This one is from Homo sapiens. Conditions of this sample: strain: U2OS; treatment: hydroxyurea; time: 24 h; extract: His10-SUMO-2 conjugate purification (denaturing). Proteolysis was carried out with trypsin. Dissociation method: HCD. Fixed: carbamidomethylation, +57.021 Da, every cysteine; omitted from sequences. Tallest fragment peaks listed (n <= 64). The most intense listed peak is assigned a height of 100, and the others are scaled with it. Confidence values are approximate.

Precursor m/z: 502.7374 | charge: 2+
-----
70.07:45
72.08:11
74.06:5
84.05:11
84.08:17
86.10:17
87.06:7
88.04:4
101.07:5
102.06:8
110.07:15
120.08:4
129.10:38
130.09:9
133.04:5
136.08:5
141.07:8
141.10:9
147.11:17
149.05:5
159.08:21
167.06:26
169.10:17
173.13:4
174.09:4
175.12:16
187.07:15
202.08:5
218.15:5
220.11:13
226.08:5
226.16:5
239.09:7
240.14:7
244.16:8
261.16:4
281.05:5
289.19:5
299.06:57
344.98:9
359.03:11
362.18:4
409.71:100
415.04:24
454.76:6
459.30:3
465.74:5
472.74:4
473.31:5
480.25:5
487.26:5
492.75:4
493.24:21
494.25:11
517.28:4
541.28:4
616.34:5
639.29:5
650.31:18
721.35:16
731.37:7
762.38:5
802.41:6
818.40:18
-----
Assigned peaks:
mz,ion
147.11,y1
244.16,y2
650.31,y5
721.35,y6
818.40,y7
409.71,y7^2+
187.07,b2
129.10,y1-18
130.09,y1-17
226.16,y2-18
159.08,a2
70.07,imm P
84.05,imm E-18
84.08,imm K-17
87.06,imm N
102.06,imm E
136.08,imm Y
Proposed sequence: GEPAYENPK [99%]
PTMs: none
Calculated monoisotopic mass: 1003.4611 Da
Error: -0.8 ppm
Share of listed intensity explained: 46%
Cleavages seen: 5 of 8
Protein match: Autism susceptibility gene 2 protein (AUTS2, Q8WXX7)
Position in protein: 967-975
Protein's organism: Homo sapiens
Measured neutral mass: 1003.460 Da
Order not fixed by the main ion series: G1-E2, Y5-N7